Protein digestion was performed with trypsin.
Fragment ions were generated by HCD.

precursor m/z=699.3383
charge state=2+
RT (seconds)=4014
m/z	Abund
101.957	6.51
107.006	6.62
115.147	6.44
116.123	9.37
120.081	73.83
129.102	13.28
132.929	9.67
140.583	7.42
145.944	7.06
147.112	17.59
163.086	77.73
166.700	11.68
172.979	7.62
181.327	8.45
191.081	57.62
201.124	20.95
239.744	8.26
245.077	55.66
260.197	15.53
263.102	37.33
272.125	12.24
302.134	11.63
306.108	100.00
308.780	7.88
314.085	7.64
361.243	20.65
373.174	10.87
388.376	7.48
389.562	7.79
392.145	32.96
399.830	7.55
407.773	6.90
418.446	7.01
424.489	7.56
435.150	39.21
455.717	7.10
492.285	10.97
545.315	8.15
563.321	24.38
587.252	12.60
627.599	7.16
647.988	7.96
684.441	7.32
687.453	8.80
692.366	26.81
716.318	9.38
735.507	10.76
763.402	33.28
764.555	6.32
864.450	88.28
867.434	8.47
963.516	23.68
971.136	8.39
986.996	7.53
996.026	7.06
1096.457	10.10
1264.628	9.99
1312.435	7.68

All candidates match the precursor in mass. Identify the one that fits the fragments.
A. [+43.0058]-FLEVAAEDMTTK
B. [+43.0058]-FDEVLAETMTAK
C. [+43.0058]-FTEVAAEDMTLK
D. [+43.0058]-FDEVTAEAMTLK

D: [+43.0058]-FDEVTAEAMTLK. Matches among the b and y ions: 2 for A, 6 for B, 5 for C and 12 for D.

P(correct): 99%
Matched peaks: 120.08 (immonium F); 129.10 (y1-H2O); 147.11 (y1); 163.09 (a1); 191.08 (b1); 201.12 (internal-VT); 245.08 (internal-DE); 260.20 (y2); 272.13 (internal-AEA); 302.13 (internal-TAE); 306.11 (b2); 361.24 (y3); 373.17 (internal-TAEA); 435.15 (b3); 492.29 (y4); 545.32 (y5-H2O); 563.32 (y5); 692.37 (y6); 763.40 (y7); 864.45 (y8); 963.52 (y9)